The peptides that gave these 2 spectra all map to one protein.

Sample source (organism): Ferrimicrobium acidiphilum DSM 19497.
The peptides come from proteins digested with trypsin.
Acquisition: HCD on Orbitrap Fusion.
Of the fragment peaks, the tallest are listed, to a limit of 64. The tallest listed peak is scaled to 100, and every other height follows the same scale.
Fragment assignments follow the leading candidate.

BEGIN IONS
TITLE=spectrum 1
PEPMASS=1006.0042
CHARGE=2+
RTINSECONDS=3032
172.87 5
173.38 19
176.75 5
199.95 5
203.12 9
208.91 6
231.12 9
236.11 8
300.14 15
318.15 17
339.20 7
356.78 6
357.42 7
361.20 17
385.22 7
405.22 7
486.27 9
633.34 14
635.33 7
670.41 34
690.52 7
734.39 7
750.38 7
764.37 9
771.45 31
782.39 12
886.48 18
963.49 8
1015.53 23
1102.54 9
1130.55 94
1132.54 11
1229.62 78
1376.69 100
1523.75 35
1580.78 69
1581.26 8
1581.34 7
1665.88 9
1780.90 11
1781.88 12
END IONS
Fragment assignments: {"y2": 361.20, "y5": 670.41, "y6": 771.45, "y7": 886.48, "y8": 1015.53, "y9": 1130.55, "y10": 1229.62, "y11": 1376.69, "y12": 1523.75, "y13": 1580.78, "y15": 1780.90, "b2": 231.12, "b3": 318.15, "b6": 635.33, "b7": 782.39, "b3-H2O": 300.14, "a2": 203.12, "internal SLGF": 405.22}
Suggested sequence: VMSLGFFVDEDTPVIWR
Est. probability: 99%
Also possible: none

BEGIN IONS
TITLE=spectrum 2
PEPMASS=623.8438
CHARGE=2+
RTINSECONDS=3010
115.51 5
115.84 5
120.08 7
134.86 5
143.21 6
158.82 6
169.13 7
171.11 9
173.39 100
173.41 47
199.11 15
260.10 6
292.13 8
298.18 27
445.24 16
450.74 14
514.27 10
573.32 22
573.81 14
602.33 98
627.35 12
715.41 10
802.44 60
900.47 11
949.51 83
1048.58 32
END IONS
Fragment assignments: {"y6": 602.33, "y7": 715.41, "y8": 802.44, "y9": 949.51, "y10": 1048.58, "y11++": 573.32, "b2": 199.11, "b3": 298.18, "b4": 445.24, "b5-H2O": 514.27, "b6-H2O": 627.35, "a2": 171.11, "Imm-F": 120.08}
Suggested sequence: TPVFSLPGATTR
Est. probability: 99%
Also possible: none

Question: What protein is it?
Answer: Iron-sulfur cluster carrier protein (minD, A0A0D8FSW5).

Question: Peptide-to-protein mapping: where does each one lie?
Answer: TPVFSLPGATTR (104-115), VMSLGFFVDEDTPVIWR (185-201).

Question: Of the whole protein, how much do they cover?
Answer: 29 of 371 residues (8%).